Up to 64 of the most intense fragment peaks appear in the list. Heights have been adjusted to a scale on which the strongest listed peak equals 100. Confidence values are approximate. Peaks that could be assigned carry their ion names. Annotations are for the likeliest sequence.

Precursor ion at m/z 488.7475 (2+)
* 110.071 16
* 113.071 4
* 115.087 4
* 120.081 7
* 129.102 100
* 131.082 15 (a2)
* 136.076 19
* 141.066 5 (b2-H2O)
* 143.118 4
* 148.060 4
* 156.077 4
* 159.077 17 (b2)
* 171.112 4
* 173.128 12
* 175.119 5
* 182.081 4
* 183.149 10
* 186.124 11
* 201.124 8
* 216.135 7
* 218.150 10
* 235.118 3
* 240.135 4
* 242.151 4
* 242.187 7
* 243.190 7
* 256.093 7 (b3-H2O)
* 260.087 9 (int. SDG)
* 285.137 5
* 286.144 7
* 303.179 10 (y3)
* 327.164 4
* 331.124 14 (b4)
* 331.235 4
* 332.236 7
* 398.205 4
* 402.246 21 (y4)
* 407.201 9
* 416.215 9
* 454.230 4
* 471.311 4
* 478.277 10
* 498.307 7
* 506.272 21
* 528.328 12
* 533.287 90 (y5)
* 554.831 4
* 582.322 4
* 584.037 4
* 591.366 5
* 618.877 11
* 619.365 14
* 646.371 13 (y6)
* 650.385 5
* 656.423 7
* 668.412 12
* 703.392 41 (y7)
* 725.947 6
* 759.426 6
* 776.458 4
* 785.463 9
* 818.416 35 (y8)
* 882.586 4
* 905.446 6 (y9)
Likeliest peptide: ASDGIMVARG
Probability: 0.99
Alternative assignments: nothing close
Elemental formula: C39H69N13O14S
Calculated mass: 975.4808 Da
Precursor error: -0.3 ppm
Matched intensity: 38%
Neutral mass: 975.480 Da
Probable co-eluting peptide: RYSVIVKSRGIIKSKGY, 4+, precursor 489.30. Ions: y1 (182.081), b3 (407.201), y4 (454.230), b4 (506.272), y5 (582.322)

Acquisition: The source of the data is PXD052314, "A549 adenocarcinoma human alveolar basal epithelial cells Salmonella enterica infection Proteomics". Species in the dataset: Escherichia coli and Homo sapiens. The study asks whether proteasome-derived peptides act as antimicrobial defense peptides and how proteasome composition changes during bacterial infection. A549 lung epithelial cells were infected with Salmonella enterica for 1 or 4 hours in triplicate and analysed by whole-cell shotgun proteomics, peptidomics of proteasome-derived peptides (MAPP) and proteasome pull-down proteomics. Experimental condition: strain: A549; material: cells. No digest: the peptides were measured without adding a protease. Peptides were fragmented with HCD and the spectra were recorded on Orbitrap Exploris 480.